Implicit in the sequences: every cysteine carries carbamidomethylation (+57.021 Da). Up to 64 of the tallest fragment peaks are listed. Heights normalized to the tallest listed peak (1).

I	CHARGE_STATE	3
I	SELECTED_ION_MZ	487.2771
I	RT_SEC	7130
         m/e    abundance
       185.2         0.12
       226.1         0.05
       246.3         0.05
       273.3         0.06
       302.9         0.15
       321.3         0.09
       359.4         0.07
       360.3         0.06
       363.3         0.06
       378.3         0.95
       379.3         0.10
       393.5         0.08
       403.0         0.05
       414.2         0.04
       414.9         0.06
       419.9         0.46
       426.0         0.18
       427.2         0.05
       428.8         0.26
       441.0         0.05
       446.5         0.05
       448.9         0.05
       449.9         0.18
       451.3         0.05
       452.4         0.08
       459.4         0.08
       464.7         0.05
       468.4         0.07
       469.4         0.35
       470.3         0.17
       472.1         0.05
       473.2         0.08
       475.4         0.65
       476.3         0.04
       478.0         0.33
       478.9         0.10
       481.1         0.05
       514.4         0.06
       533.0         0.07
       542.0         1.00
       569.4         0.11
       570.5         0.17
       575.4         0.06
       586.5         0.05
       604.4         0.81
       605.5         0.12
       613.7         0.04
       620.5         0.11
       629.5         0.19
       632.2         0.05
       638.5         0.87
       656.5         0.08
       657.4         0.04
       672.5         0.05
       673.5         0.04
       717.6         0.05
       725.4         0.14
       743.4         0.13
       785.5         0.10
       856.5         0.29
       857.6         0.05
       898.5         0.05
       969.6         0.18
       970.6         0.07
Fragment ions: 321.3: y3 | 378.3: y4 | 246.3: y5^2 | 604.4: y6 | 302.9: y6^2 | 717.6: y7 | 359.4: y7^2 | 403.0: y8^2 | 446.5: y9^2 | 638.5: y12^2 | 185.2: b2 | 569.4: b5 | 656.5: b6 | 743.4: b7 | 856.5: b8 | 428.8: b8^2 | 969.6: b9 | 542.0: b10^2 | 570.5: b11^2 | 629.5: y12-H2O^2 | 725.4: b7-H2O | 363.3: b7-H2O^2 | 419.9: b8-H2O^2 | 379.3: y4+i | 605.5: y6+i | 857.6: b8+i | 970.6: b9+i
Peptide candidates:
1) LAPTWSSIILGSSK (confidence 99%)
Monoisotopic mass: 1458.8082 Da; Intensity explained: 64%; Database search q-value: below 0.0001; Protein match: Uncharacterized protein (A0A8W8JXT4)

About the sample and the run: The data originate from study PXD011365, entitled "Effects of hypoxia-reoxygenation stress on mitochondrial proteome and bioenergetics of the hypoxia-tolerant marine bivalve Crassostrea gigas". The sample originates from Magallana gigas. Gill mitochondria isolated; total proteins separated by 1D PAGE and in-gel trypsin digested (LTQ Orbitrap Classic), or phosphoproteins enriched with Pro-Q Diamond, short 1D PAGE cleanup, in-gel digestion, StageTips; C18 nanoLC, data-dependent CID MS/MS on LTQ Orbitrap Velos. The sample: material: gill mitochondria; extract: phosphoprotein-enriched mitochondrial proteins. Proteolysis was carried out with trypsin. Precursors were fragmented using CID. Expect fragment mass errors of up to 0.5 m/z.